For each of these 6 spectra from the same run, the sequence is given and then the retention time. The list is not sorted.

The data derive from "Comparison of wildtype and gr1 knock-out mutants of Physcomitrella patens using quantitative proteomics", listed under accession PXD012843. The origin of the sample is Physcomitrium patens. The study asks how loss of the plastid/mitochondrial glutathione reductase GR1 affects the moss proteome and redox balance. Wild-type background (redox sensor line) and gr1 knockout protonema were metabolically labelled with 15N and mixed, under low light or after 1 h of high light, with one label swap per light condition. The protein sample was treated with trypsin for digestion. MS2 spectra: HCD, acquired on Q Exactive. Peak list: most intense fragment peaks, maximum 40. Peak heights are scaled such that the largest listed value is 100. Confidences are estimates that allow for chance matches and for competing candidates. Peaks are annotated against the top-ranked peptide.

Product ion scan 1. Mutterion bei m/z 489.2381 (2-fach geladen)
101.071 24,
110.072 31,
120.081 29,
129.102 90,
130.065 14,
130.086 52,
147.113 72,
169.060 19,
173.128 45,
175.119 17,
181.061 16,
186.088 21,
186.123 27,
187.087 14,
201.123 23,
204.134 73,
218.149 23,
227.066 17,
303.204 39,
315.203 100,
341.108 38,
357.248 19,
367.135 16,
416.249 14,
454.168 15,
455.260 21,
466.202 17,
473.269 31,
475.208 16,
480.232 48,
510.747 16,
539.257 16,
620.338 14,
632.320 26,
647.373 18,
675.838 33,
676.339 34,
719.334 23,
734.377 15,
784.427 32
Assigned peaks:
* 147.113 = y1
* 218.149 = y2
* 315.203 = y3
* 416.249 = y4
* 473.269 = y5
* 620.338 = y6
* 734.377 = y7
* 129.102 = y1-H2O
* 130.086 = y1-NH3
* 201.123 = y2-NH3
* 455.260 = y5-H2O
* 227.066 = b2-NH3
* 341.108 = b3-NH3
* 101.071 = a1
* 480.232 = p-H2O++
* 120.081 = immonium F
Best match: QDNFGTPAK (99%)
Elution time: 44.1 minutes

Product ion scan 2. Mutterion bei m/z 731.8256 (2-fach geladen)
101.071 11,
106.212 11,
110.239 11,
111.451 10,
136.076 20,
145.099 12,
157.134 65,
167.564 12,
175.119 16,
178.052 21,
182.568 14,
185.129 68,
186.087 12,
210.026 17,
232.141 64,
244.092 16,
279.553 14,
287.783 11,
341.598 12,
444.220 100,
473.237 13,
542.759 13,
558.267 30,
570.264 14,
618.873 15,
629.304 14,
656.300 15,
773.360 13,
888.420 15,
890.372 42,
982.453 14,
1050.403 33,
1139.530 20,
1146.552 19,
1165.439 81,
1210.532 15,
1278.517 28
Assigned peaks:
* 175.119 = y1
* 232.141 = y2
* 444.220 = y4
* 558.267 = y5
* 629.304 = y6
* 890.372 = y8
* 1050.403 = y9
* 1165.439 = y10
* 1278.517 = y11
* 185.129 = b2
* 157.134 = a2
* 186.087 = int AN
Best match: ALIDC[Carbamidomethyl]C[Carbamidomethyl]TANPDGR (99%)
Elution time: 84.6 minutes

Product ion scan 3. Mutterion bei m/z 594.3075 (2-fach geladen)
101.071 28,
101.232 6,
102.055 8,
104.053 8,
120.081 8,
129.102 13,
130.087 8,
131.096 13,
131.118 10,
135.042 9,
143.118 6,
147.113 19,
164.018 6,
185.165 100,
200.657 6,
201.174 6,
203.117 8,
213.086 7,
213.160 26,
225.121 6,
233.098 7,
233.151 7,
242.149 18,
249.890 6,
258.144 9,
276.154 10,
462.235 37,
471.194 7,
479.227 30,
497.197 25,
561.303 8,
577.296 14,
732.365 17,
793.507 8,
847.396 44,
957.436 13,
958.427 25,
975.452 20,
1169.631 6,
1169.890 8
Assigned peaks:
* 147.113 = y1
* 276.154 = y2
* 462.235 = y3
* 561.303 = y4
* 732.365 = y6
* 847.396 = y7
* 975.452 = y8
* 213.160 = b2
* 129.102 = y1-H2O
* 130.087 = y1-NH3
* 258.144 = y2-H2O
* 957.436 = y8-H2O
* 958.427 = y8-NH3
* 479.227 = y8-H2O++
* 185.165 = a2
* 242.149 = int LQ
* 101.071 = immonium Q
* 102.055 = immonium E
Best match: VLQDGNVWEK (99%)
Elution time: 92.4 minutes

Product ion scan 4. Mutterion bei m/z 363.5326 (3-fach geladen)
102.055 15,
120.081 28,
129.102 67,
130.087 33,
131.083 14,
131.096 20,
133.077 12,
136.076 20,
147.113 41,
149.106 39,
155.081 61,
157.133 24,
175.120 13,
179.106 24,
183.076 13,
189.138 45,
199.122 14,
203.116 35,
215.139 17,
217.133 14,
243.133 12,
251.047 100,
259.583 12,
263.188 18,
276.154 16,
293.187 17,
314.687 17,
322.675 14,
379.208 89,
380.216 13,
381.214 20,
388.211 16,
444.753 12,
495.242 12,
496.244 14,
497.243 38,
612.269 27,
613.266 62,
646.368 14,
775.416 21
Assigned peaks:
* 147.113 = y1
* 276.154 = y2
* 646.368 = y5
* 775.416 = y6
* 388.211 = y6++
* 444.753 = y7++
* 129.102 = y1-H2O
* 130.087 = y1-NH3
* 314.687 = y5-H2O++
* 379.208 = y6-H2O++
* 183.076 = b2-H2O
* 102.055 = a1
Best match: EAIEELKEK (99%)
Elution time: 49.6 minutes

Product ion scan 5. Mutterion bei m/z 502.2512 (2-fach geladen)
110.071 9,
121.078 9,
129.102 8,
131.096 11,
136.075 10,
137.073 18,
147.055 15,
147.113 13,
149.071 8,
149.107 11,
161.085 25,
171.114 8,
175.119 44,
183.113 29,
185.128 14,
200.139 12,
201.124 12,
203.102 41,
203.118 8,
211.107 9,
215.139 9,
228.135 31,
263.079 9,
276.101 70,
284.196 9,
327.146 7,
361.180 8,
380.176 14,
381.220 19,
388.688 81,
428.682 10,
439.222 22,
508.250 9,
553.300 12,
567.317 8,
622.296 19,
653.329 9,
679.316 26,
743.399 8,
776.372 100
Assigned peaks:
* 175.119 = y1
* 361.180 = y3
* 508.250 = y4
* 622.296 = y5
* 679.316 = y6
* 776.372 = y7
* 388.688 = y7++
* 228.135 = b2
* 380.176 = y7-NH3++
* 211.107 = b2-NH3
* 200.139 = a2
Best match: INPGNFADR (99%)
Elution time: 75.3 minutes

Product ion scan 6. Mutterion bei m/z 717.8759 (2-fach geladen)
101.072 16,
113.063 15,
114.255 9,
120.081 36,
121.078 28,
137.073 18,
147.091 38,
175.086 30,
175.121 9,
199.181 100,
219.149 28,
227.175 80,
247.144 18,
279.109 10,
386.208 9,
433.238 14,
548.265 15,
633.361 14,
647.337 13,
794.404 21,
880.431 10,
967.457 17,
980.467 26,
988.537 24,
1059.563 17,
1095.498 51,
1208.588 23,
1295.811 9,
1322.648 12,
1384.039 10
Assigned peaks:
* 433.238 = y5
* 548.265 = y6
* 647.337 = y7
* 794.404 = y8
* 980.467 = y10
* 1095.498 = y11
* 1208.588 = y12
* 227.175 = b2
* 199.181 = a2
* 219.149 = int FV-CO
* 247.144 = int FV
* 120.081 = immonium F
Best match: LLIDGEFVDAASGK (99%)
Elution time: 145.4 minutes